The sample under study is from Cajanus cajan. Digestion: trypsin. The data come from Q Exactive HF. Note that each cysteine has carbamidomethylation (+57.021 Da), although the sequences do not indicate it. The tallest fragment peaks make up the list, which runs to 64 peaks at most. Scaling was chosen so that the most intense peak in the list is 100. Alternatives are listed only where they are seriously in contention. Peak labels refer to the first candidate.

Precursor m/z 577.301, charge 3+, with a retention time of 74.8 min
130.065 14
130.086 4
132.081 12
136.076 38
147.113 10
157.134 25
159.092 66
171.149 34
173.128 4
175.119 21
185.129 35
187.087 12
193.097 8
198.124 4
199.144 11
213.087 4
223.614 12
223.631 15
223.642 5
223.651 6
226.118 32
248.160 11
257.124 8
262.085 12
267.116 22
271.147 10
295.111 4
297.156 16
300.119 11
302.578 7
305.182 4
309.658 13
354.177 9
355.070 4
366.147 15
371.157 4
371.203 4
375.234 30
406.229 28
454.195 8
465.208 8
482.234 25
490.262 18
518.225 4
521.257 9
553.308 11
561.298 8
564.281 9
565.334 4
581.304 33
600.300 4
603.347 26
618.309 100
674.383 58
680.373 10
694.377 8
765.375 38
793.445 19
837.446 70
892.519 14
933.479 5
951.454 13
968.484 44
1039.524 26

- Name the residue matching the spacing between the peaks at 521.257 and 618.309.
  Subtraction gives 97.052, which matches the residue mass of proline (P) (97.053).

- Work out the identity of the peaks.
    147.113 y1 +K
  248.160 y2 +T
  406.229 y4 +SA
  521.257 y5 +D
  618.309 y6 +P
  309.658 y6^2
  765.375 y7 +F
  951.454 y8 +W
  199.144 b2 +VV
  680.373 b7
  130.086 y1-NH3
  600.300 y6-H2O
  171.149 a2
  257.124 int QAG
  297.156 int PQA
  300.119 int PDS
  354.177 int PQAG
  371.157 int PDSA
  482.234 int PQAGQ
  581.304 int PQAGQV
  159.092 imm(W)

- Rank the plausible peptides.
  VVPQAGQVWFPDSATK
P(correct): 99%